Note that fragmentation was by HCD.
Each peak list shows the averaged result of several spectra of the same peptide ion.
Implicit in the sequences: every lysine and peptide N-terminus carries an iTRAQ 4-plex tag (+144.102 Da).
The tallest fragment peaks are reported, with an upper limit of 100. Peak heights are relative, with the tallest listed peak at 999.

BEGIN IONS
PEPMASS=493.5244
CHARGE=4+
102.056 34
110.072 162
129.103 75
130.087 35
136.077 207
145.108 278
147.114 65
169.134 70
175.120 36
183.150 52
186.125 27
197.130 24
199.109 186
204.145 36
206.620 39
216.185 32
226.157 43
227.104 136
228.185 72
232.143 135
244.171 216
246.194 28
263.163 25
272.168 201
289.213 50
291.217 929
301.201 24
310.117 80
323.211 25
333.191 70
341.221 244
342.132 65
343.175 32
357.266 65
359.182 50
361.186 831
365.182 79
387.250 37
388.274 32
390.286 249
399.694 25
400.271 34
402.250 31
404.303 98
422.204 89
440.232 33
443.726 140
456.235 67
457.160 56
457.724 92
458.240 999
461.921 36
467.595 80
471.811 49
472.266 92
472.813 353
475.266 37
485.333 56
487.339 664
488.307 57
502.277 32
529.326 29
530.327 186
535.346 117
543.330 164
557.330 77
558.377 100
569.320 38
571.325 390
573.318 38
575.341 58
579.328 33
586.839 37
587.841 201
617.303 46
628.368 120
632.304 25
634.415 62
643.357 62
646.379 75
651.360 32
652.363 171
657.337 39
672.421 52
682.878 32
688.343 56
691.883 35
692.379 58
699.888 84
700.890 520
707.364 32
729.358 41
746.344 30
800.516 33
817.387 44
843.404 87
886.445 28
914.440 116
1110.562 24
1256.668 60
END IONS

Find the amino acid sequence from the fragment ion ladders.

Precursor: m/z 493.5244; charge: 4+; neutral mass: 1970.068 Da.

Reading the y ions from the C-terminus, with water plus a proton (19.018) as the start:
y1 291.217: +272.199 = K(+144.10)
y2 390.286: +99.069 = V
y3 487.339: +97.053 = P
y4 558.377: +71.038 = A
y5 672.421: +114.044 = N
What remains between the final y ion and the whole peptide (MH+)? 1298.65 = a stretch that the mass alone does not identify

b ions read from the N-terminal end; the starting point is a proton (1.007):
b1 232.143: +231.136 = S with the terminal +144.10
b2 361.186: +129.043 = E
b3 458.240: +97.054 = P
b4 571.325: +113.085 = L/I

Across the two ladders, b 571.325 to the complement of y 672.421: 728.34 = a stretch that the mass alone does not identify

Putting the steps together: SEPL[gap 728.34]NAPVK. This is not a full sequence. Each L may be isoleucine.

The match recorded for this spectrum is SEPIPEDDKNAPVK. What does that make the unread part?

- PEDDK[iTRAQ4plex]: calculated 728.346, observed 728.34
The peptide's calculated mass is 1970.069 Da.

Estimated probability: 99%
Fragment ions:
- y1, 291.217
- y2, 390.286
- y3, 487.339
- y3++, 244.171
- y4, 558.377
- y5, 672.421
- y6++, 472.813
- y7++, 530.327
- y8++, 587.841
- y9++, 652.363
- y10++, 700.890
- y10+++, 467.595
- b1, 232.143
- b2, 361.186
- b3, 458.240
- b4, 571.325
- b10++, 707.364
- y8-NH3++, 579.328
- y9-H2O++, 643.357
- y10-H2O++, 691.883
- y10-NH3++, 692.379
- b2-H2O, 343.175
- b3-H2O, 440.232
- a1, 204.145
- a2, 333.191
- a4, 543.330
- int. PV-CO, 169.134
- int. PV, 197.130
- int. EP-CO, 199.109
- int. EP, 227.104
- int. PED, 342.132
- int. KN, 387.250
- int. PEDD, 457.160
- int. DKN, 502.277
- int. DKNA, 573.318
- int. DDKN, 617.303
- int. EDDK, 632.304
- int. PEDDK, 729.358
- int. PEDDKN, 843.404
- immonium E, 102.056
- cleaved tag, 145.108